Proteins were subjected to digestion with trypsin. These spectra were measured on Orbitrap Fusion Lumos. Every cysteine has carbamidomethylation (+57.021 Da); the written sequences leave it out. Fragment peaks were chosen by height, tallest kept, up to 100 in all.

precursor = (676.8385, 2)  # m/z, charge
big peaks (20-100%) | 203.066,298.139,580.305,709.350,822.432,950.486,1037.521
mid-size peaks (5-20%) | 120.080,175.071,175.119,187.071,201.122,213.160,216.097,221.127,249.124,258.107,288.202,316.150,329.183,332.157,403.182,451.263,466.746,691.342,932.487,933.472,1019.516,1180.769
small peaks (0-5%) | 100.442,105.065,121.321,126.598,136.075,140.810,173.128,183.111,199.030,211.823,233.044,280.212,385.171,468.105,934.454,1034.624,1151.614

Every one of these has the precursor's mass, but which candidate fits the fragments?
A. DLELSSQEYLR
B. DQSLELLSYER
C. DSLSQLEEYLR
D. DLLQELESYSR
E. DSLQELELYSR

Option: C; peptide: DSLSQLEEYLR.

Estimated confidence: near certain
Matched peaks: {"136.075": "imm Y", "173.128": "internal SL-CO", "175.071": "a2", "175.119": "y1", "183.111": "internal SL-H2O", "201.122": "internal SL", "203.066": "b2", "216.097": "internal SQ", "288.202": "y2", "298.139": "b3-H2O", "316.150": "b3", "329.183": "internal LSQ", "385.171": "b4-H2O", "403.182": "b4", "451.263": "y3", "466.746": "y7-H2O^2", "580.305": "y4", "691.342": "y5-H2O", "709.350": "y5", "822.432": "y6", "932.487": "y7-H2O", "933.472": "y7-NH3", "950.486": "y7", "1019.516": "y8-H2O", "1037.521": "y8"}